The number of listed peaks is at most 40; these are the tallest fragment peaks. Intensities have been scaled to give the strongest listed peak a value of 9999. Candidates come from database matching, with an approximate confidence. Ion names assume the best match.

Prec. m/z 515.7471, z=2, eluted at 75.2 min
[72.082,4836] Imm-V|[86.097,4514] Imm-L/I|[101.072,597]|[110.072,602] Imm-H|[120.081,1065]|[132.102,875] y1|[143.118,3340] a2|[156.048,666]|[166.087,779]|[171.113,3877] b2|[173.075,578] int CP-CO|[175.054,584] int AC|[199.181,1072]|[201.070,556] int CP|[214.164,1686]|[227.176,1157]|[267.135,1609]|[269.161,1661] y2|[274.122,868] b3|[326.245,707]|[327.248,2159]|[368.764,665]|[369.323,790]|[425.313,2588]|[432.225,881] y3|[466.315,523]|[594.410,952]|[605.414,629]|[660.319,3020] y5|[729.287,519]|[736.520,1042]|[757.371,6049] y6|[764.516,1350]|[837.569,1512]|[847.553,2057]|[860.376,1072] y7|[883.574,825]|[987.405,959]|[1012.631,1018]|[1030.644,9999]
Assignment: VACPPMYHL, high, 99%
Modified residues: none | Chemical formula: C47H71N11O11S2 | Calculated monoisotopic mass: 1029.4776 Da | Error: +2.0 ppm | Share of listed intensity explained: 47% | Bonds covered: 6 of 8 | Protein: Ubiquitin carboxyl-terminal hydrolase 10 (USP10, Q14694) | Residues: 434-442 | Precursor neutral mass: 1029.480 Da | Order not shown by the fragments: V1-A2, P5-M6

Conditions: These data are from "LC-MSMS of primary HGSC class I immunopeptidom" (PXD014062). Sampled organism(s): Homo sapiens. Tumor homogenized in CHAPS lysis buffer; MHC class I peptides immunoprecipitated with W6/32 antibody beads, dried; nano-LC C18 56-min gradient on Q Exactive HF, data-dependent top-20 MS/MS. Take into account that no protease digestion was applied to these peptides. Spectra from Q Exactive HF.